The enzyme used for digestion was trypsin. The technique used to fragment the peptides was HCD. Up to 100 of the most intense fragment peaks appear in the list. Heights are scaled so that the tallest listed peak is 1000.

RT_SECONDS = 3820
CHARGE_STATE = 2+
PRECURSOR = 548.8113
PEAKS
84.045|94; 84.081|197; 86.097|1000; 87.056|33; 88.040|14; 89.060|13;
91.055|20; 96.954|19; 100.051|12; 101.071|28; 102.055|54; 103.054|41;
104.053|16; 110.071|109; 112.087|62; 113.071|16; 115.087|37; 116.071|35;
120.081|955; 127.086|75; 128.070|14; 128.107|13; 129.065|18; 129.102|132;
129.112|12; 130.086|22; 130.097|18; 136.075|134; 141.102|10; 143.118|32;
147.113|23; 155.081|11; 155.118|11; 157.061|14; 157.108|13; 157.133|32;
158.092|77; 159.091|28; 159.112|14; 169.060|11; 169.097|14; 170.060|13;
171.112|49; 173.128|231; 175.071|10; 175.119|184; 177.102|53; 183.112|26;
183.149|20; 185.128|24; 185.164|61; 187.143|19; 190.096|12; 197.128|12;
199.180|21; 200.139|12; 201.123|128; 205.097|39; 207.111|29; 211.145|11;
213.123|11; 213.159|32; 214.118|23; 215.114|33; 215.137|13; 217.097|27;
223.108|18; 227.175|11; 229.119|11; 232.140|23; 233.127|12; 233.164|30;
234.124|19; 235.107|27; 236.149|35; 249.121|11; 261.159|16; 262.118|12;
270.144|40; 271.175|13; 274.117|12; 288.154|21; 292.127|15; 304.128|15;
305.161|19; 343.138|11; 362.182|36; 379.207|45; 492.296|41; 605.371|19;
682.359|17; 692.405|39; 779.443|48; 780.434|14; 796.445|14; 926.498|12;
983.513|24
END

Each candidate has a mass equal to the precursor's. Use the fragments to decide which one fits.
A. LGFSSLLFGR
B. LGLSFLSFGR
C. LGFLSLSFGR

The answer is A, LGFSSLLFGR. Series b and y, matched ions: 10 for A, 6 for B and 7 for C.

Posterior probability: 0.99
Annotation:
  86.097 L/I immonium
  112.087 R-NH3 immonium
  120.081 F immonium
  129.112 R immonium
  143.118 a2
  157.061 internal SS-H2O
  157.108 y1-H2O
  158.092 y1-NH3
  171.112 b2
  173.128 internal SL-CO
  175.071 internal SS
  175.119 y1
  177.102 internal GF-CO
  183.112 internal SL-H2O
  199.180 internal LL-CO
  201.123 internal SL
  205.097 internal GF
  207.111 internal FS-CO
  215.114 y2-NH3
  217.097 internal FS-H2O
  227.175 internal LL
  232.140 y2
  233.164 internal LF-CO
  235.107 internal FS
  261.159 internal LF
  270.144 internal SSL-H2O
  274.117 internal GFS-H2O
  288.154 internal SSL
  292.127 internal GFS
  362.182 y3-NH3
  379.207 y3
  492.296 y4
  605.371 y5
  692.405 y6
  779.443 y7
  926.498 y8
  983.513 y9